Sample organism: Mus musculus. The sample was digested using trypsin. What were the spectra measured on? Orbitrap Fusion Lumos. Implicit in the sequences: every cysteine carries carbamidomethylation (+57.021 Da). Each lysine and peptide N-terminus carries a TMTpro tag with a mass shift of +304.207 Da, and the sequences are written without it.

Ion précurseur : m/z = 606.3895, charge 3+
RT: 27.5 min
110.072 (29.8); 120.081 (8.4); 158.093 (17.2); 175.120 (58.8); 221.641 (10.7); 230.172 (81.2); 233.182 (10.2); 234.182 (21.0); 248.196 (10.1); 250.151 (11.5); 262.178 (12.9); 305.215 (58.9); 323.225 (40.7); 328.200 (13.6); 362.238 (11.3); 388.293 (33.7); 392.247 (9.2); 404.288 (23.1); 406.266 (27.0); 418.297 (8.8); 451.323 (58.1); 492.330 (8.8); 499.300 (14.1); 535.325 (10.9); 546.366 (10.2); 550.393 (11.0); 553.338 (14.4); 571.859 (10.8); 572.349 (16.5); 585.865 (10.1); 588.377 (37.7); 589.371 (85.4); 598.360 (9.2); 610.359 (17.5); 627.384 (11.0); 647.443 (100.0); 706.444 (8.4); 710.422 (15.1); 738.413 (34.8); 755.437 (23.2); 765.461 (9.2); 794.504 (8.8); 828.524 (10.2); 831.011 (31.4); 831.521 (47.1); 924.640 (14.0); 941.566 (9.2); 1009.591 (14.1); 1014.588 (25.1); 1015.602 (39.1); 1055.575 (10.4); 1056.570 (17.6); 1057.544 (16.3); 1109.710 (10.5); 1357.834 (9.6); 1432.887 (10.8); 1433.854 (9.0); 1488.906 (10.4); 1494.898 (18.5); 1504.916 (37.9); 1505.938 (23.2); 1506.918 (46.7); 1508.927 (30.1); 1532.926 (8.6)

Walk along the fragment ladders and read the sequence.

The precursor m/z of 606.3895 at charge 3+ translates to a neutral mass of 1816.147 Da.

Reading from the C-terminal end, the y series starts at water plus a proton (19.018):
y1 451.323: +432.305 = K(+304.21)
y2 550.393: +99.070 = V
y3 647.443: +97.050 = P
Beyond the last y ion, up to the whole peptide (MH+): 1169.71 = an unassigned stretch

b ladder from the N-terminus, baseline proton = 1.007:
b1 406.266: +405.259 = T with the terminal +304.21
b2 553.338: +147.072 = F
b3 610.359: +57.021 = G
b4 738.413: +128.054 = Q

The complement of y 647.443 lies 432.31 from b 738.413: K(+304.21)

Answer: the peptide is TFGQKPVK, with calculated mass 1816.139 Da.

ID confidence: confident
Annotation: 647.443 (y3), 305.215 (cleaved tag), 451.323 (y1), 738.413 (b4), 406.266 (b1), 610.359 (b3), 710.422 (a4), 553.338 (b2), 550.393 (y2), 535.325 (b2-H2O), 585.865 (b5^2+), 765.461 (int(FGQK)), 120.081 (imm(F)), 706.444 (y7^2+)